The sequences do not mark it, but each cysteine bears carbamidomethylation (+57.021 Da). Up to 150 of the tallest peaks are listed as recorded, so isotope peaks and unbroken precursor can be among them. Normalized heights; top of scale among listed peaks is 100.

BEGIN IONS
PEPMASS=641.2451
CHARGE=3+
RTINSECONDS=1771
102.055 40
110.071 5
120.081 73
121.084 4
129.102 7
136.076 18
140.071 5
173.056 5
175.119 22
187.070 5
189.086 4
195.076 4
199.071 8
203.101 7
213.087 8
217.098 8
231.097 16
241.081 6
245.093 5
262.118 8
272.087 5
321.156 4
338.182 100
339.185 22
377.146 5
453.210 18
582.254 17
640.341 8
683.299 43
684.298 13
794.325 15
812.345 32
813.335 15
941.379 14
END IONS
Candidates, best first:
  FNDSEGDDTEETEDYR: very high
Precursor mass error: +0.1 ppm
Share of listed intensity explained: 87%
Taxon: Homo sapiens
Neutral mass: 1920.713 Da
Residues the ladder does not order: F1-N2, S4-T9
Marked peaks:
338.182 y2
120.081 immonium F
683.299 y5
102.055 immonium E
812.345 y6
175.119 y1
339.185 y2 iso1
136.076 immonium Y
453.210 y3
582.254 y4
231.097 internal TE
794.325 y6-18
941.379 y7
684.298 y5 iso1
262.118 b2
213.087 internal TE-18
203.101 internal TE-28
173.056 internal GD
377.146 b3
187.070 internal EG
245.093 b2-17
321.156 y2-17
121.084 immonium F iso1

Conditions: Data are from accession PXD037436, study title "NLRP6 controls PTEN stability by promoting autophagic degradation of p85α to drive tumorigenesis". organism=Homo sapiens. The study examines how NLRP6 regulates PTEN stability through autophagic degradation of p85α. NLRP6-neighbouring proteins were identified by APEX2 proximity labelling with streptavidin enrichment. Ubiquitination of p85α was detected by anti-Flag immunoprecipitation of Flag-tagged p85α followed by GeLC-MS/MS. The single run provided is the p85α ubiquitination analysis. Recorded for this sample: treatment: Flag-p85α plasmid transfection; extract: anti-Flag immunoprecipitation, SDS-PAGE in-gel digest. The protein sample was treated with trypsin for digestion. Tandem mass spectra were obtained on Q Exactive by means of HCD fragmentation.